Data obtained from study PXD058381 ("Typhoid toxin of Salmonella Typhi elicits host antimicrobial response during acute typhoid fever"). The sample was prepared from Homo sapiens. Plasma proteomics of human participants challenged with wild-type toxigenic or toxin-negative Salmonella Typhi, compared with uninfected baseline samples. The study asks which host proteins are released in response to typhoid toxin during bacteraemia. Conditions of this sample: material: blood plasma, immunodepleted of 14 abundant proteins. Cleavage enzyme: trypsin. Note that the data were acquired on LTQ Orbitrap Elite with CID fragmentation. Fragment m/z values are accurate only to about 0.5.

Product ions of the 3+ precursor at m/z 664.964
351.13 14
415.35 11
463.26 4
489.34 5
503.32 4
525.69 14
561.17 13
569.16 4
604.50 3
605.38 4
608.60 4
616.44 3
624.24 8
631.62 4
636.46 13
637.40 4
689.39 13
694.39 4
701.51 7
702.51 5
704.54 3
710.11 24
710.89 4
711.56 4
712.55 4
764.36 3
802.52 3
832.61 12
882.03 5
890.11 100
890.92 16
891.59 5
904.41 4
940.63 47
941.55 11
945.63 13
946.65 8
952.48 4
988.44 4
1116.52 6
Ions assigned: y_6²⁺ 351.13, y_7²⁺ 415.35, y_4 489.34, y_9²⁺ 525.69, y_10²⁺ 561.17, y_5 604.50, y_11²⁺ 636.46, y_12²⁺ 710.11, y_14²⁺ 832.61, y_15²⁺ 890.11, y_16²⁺ 940.63
Top hit: ITDNMFC[Trioxidation]AGYKPDEGKR
Estimated probability: 85%
Other contenders: anything else (prob. 15%)
Modified residues: trioxidation on C7
Intensity explained: 61%
Cleavages seen: 11 of 16
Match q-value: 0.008
Protein match: Prothrombin (F2, P00734)
Species: Homo sapiens